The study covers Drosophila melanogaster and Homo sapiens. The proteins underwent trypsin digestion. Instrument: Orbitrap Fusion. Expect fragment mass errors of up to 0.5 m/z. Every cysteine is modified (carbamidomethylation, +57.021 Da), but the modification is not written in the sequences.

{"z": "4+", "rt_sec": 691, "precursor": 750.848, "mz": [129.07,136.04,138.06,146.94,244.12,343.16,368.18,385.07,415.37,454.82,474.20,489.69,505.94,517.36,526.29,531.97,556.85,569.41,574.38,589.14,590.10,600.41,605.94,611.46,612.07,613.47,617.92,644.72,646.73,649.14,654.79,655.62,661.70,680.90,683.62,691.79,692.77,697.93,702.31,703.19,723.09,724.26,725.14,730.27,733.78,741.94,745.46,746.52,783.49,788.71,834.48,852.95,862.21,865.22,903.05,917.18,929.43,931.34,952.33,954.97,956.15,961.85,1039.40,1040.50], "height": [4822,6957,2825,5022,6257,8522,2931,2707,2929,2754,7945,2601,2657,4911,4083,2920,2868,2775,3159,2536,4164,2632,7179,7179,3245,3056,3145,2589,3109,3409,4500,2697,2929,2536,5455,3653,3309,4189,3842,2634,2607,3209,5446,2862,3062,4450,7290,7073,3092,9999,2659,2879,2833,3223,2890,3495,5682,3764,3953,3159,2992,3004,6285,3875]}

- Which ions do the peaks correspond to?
  146.94  y1 +K
343.16  y3 +PV
474.20  y4 +M
589.14  y5 +D
702.31  y6 +L
952.33  y8 +SY
1039.40  y9 +S
725.14  b12²⁺
788.71  b13²⁺ +Q
852.95  b14²⁺ +Q
917.18  b15²⁺ +Q
129.07  y1-H2O
136.04  immonium Y
1040.50  y9 13C

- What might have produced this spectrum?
  SQHQHQQHATHQQQQESSYLDMPVK (prob. 0.99)

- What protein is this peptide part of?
  Transcription factor HNF-4 homolog (Hnf4, P49866, Drosophila melanogaster), residues 580 to 604.

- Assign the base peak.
  The ion observed at m/z 788.71 is b13²⁺. It represents the first 13 residues (SQHQHQQHATHQQ), charge 2+.

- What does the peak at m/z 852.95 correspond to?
  m/z 852.95 is labelled b14²⁺, which refers to the first 14 residues (SQHQHQQHATHQQQ), charge 2+.

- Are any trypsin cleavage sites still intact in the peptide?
  No missed sites.